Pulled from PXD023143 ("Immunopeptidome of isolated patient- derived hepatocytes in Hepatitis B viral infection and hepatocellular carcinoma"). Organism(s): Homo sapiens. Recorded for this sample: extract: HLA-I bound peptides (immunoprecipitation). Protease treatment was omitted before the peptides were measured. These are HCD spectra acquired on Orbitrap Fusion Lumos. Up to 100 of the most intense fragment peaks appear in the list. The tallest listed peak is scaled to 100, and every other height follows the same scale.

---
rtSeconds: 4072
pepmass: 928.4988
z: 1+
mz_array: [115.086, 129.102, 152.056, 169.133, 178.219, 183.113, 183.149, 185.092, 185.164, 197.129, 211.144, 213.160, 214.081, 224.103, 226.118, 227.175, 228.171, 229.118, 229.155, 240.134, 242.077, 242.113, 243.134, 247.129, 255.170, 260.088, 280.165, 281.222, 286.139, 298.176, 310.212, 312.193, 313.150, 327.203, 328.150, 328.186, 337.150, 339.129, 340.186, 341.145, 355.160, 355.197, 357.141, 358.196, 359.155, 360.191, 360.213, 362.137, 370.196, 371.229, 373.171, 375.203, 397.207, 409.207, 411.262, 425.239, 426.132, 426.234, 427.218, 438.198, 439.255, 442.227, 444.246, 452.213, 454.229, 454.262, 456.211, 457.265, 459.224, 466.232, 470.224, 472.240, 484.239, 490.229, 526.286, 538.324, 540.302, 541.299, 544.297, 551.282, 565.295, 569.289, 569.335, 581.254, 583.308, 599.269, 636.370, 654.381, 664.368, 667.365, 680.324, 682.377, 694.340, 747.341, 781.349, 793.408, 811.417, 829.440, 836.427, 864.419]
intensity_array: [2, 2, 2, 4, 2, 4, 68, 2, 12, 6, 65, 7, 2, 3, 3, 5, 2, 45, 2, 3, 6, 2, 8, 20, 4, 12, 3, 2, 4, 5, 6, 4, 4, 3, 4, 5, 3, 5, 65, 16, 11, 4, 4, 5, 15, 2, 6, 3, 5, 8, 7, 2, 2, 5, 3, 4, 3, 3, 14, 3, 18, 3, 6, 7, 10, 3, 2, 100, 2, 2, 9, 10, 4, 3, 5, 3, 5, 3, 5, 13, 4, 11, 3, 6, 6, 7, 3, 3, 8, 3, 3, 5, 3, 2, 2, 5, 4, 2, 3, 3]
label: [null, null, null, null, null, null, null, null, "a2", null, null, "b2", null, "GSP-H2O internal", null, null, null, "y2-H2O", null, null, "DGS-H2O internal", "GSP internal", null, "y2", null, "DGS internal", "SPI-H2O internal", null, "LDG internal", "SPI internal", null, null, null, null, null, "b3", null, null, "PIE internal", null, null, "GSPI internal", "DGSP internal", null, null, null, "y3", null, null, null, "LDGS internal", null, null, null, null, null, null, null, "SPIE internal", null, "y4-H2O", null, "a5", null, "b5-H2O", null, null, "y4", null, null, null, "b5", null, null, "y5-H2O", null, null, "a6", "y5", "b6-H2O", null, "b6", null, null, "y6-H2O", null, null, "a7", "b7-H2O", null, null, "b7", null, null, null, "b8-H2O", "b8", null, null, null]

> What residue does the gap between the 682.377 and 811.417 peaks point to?
The match is glutamate (E): gap 129.040, residue mass 129.043.

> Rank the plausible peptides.
VLDGSPIEV - 99%

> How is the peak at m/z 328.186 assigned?
The signal at m/z 328.186 corresponds to b3, namely the first 3 residues (VLD), charge 1+.

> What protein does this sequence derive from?
APOBEC1 complementation factor (A1CF, Q9NQ94), residues 290 to 298.

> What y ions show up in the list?
y2, y3, y4 and y5.

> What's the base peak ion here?
You are looking at y4 at m/z 457.265, which corresponds to the last 4 residues (PIEV), charge 1+.